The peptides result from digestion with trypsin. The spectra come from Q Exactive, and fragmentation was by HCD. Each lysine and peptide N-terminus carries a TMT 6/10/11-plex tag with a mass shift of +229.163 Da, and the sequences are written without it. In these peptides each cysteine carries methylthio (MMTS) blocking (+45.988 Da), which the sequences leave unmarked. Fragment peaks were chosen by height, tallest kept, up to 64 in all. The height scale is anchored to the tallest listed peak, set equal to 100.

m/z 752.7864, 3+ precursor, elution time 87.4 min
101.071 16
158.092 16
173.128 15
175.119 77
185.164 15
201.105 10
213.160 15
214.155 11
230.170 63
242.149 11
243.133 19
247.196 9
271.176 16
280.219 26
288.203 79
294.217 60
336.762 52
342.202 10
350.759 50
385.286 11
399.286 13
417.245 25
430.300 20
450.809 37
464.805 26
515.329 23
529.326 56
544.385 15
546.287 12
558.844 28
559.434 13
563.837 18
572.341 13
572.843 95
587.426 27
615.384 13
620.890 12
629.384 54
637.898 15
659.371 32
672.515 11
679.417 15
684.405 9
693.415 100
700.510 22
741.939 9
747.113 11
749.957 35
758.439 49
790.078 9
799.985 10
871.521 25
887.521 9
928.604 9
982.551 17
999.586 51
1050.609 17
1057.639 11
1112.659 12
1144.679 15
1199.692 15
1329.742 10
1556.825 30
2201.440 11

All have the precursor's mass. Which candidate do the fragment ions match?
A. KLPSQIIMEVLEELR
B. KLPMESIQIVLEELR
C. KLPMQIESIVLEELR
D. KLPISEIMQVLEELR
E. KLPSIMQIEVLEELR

Which one? B, KLPMESIQIVLEELR. Matched ions (b and y): 13 for A, 25 for B, 17 for C, 13 for D and 13 for E.

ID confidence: 99%
Explained peaks:
- 175.119: y1
- 288.203: y2
- 417.245: y3
- 546.287: y4
- 659.371: y5
- 758.439: y6
- 871.521: y7
- 999.586: y8
- 1112.659: y9
- 1199.692: y10
- 1556.825: y13
- 587.426: b1
- 294.217: b1²⁺
- 700.510: b2
- 350.759: b2²⁺
- 399.286: b3²⁺
- 928.604: b4
- 464.805: b4²⁺
- 1057.639: b5
- 529.326: b5²⁺
- 1144.679: b6
- 572.843: b6²⁺
- 629.384: b7²⁺
- 693.415: b8²⁺
- 749.957: b9²⁺
- 158.092: y1-NH3
- 271.176: y2-NH3
- 982.551: y8-NH3
- 563.837: b6-H2O²⁺
- 684.405: b8-H2O²⁺
- 559.434: a1
- 672.515: a2
- 747.113: parent-NH3³⁺
- 185.164: int. IV-CO
- 213.160: int. IV
- 214.155: int. IQ-CO
- 242.149: int. IQ
- 243.133: int. LE
- 342.202: int. VLE
- 101.071: Imm-Q
- 230.170: cleaved tag